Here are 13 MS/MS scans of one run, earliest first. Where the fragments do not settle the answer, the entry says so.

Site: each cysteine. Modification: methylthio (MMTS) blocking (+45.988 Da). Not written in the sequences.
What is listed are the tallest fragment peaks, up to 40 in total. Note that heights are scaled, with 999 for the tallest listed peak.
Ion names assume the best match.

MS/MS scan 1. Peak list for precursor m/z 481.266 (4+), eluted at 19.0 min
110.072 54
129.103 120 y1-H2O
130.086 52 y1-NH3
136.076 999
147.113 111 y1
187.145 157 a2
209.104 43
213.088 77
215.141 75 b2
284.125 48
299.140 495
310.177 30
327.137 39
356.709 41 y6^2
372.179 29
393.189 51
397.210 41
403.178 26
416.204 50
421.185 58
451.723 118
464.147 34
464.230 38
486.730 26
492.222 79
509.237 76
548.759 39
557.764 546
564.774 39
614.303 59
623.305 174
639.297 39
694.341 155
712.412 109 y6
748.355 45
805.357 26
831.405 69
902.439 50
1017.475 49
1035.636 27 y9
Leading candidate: ITDGNEEKPLLPTRPNK, fairly confident, 90%
Taxon: Saccharomyces cerevisiae

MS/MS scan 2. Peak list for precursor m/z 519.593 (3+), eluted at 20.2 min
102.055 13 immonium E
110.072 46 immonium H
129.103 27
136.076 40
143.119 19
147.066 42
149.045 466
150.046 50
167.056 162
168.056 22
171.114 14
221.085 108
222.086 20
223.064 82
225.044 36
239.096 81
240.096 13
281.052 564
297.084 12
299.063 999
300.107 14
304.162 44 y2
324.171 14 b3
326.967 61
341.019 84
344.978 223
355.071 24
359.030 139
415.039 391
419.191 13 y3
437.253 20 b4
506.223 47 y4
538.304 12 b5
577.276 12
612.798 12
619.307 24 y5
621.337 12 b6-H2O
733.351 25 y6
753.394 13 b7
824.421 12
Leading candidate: HSVLTTNANLSDER, fairly confident, 90%
Taxon: Saccharomyces cerevisiae

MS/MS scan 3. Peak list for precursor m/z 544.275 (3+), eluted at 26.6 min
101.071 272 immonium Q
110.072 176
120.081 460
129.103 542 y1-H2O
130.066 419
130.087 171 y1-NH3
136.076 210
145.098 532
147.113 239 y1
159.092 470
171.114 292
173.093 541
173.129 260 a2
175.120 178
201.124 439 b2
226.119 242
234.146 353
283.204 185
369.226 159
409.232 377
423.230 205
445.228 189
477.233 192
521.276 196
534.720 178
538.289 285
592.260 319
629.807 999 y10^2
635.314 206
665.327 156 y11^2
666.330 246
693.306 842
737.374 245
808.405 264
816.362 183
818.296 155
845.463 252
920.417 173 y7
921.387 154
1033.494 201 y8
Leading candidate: ISTAPQLDQCPQRK, fairly confident, 90%
Taxon: Saccharomyces cerevisiae

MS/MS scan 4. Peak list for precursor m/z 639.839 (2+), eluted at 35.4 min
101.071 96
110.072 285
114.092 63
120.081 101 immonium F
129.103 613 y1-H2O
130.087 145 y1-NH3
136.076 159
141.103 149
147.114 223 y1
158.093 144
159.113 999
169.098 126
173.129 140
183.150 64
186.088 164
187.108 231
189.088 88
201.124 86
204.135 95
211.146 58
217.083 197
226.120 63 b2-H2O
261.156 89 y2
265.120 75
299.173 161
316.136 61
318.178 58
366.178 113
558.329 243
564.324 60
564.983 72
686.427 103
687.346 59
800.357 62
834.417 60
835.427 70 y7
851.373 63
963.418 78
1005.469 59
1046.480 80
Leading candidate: KDSINEFLANK, fairly confident, 90%
Taxon: Saccharomyces cerevisiae

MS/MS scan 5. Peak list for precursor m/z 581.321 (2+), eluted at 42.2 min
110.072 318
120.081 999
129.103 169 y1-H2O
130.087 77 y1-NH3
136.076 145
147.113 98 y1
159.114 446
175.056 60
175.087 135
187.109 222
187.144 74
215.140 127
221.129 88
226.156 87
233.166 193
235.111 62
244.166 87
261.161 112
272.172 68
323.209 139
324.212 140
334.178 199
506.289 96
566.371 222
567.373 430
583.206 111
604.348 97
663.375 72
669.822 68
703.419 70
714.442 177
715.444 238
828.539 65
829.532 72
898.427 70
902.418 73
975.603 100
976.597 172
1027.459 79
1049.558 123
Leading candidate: IGDTITVDLSK, tentative, 60%

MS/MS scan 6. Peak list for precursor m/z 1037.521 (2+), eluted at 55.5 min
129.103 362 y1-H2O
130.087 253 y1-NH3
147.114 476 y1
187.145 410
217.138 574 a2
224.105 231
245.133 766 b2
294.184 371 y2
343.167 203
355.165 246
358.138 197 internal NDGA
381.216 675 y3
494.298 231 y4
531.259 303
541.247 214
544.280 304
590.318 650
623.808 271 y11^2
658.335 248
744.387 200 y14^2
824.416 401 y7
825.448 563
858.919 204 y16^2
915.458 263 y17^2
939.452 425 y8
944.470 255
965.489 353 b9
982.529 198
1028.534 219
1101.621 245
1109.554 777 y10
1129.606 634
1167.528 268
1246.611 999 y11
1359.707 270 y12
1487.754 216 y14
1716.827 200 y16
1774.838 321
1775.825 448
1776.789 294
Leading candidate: MLINDGAIHAVDSNELSFK, confident, 99%
Taxon: Saccharomyces cerevisiae

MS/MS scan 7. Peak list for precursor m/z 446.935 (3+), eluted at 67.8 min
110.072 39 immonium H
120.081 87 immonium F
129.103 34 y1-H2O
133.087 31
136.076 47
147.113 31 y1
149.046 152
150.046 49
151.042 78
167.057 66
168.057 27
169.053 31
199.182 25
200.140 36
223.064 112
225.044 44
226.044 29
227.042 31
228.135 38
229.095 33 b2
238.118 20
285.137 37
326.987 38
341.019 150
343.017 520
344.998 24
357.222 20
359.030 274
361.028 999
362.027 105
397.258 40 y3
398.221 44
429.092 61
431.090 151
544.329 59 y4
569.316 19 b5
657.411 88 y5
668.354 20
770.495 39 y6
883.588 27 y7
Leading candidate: NNLNLLIFHLK, fairly confident, 90%
Taxon: Saccharomyces cerevisiae

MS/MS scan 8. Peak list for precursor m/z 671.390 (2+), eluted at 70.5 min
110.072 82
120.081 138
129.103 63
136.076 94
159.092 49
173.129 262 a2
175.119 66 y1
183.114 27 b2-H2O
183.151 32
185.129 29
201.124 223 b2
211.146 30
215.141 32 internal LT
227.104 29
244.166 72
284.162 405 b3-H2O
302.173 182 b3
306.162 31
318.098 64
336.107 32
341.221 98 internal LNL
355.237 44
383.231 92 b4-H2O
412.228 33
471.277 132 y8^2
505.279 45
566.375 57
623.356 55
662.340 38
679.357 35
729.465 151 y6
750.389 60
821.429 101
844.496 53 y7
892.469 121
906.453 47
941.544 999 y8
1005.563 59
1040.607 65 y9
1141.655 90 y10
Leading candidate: SLTVPDLNLLTR, confident, 99%
Taxon: Saccharomyces cerevisiae

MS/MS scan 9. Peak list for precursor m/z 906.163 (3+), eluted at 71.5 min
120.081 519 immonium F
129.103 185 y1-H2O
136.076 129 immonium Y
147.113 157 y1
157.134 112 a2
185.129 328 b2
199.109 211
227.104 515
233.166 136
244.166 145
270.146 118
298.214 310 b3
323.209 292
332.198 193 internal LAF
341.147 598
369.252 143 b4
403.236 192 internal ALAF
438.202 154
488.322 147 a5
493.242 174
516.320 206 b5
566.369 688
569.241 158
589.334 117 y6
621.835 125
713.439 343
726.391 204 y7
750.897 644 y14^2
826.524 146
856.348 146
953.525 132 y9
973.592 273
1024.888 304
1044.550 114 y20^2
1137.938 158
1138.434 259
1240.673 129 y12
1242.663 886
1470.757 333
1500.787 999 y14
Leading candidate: LALAFLSTQTGIPYSSINLHSGQAVK, fairly confident, 90%
Taxon: Saccharomyces cerevisiae

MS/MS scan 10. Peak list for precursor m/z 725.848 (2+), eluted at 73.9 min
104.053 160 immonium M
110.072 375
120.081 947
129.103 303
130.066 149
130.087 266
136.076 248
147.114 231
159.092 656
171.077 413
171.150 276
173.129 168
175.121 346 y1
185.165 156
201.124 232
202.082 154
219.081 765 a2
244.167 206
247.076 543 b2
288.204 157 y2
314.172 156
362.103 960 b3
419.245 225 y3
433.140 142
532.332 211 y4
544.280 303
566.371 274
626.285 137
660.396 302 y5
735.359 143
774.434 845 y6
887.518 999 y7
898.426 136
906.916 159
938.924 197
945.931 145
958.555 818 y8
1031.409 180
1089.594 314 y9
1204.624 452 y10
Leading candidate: DMDMALNQIMLR, confident, 99%
Taxon: Saccharomyces cerevisiae

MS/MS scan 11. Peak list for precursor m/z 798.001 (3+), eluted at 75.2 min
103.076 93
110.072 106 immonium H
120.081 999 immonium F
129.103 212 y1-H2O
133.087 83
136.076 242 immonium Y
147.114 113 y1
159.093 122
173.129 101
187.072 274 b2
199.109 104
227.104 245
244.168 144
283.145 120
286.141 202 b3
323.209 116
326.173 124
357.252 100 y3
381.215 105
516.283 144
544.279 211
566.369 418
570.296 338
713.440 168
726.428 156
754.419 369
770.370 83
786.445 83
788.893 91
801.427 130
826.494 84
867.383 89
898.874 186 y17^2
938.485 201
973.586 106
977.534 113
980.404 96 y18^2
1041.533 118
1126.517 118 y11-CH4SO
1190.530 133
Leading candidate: EGVFYGACSELCGTGHANM(ox)PIK, fairly confident, 90%
Taxon: Saccharomyces cerevisiae

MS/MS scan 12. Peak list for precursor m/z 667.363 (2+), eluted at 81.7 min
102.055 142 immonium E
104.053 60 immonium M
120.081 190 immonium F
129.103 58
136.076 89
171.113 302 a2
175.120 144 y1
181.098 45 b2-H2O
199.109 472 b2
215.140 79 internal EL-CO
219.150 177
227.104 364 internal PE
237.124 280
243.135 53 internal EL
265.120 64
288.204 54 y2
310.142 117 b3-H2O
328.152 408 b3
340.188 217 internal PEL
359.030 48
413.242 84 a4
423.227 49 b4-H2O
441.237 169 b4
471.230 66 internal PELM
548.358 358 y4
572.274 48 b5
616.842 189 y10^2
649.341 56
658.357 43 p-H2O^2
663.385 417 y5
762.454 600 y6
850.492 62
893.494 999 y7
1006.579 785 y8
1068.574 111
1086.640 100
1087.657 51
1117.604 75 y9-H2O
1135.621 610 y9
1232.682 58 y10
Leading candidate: TPELMVDFIIR, confident, 99%
Taxon: Saccharomyces cerevisiae

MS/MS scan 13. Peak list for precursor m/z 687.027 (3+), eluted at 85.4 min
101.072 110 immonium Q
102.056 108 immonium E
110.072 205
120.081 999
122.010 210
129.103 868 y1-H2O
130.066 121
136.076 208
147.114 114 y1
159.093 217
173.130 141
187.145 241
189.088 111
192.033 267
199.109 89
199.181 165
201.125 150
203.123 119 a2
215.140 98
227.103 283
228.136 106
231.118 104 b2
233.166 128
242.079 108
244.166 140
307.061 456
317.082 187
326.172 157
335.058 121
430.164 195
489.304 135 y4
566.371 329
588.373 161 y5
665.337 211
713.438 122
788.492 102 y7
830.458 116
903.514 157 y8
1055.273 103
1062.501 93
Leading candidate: MVLNENDLNLDSIVTQLK, fairly confident, 90%
Taxon: Saccharomyces cerevisiae

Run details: The sample derives from Saccharomyces cerevisiae. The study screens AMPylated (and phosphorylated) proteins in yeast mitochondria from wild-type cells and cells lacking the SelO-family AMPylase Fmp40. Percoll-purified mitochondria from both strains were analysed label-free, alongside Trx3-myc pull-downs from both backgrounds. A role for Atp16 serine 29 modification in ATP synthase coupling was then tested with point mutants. Digested with trypsin.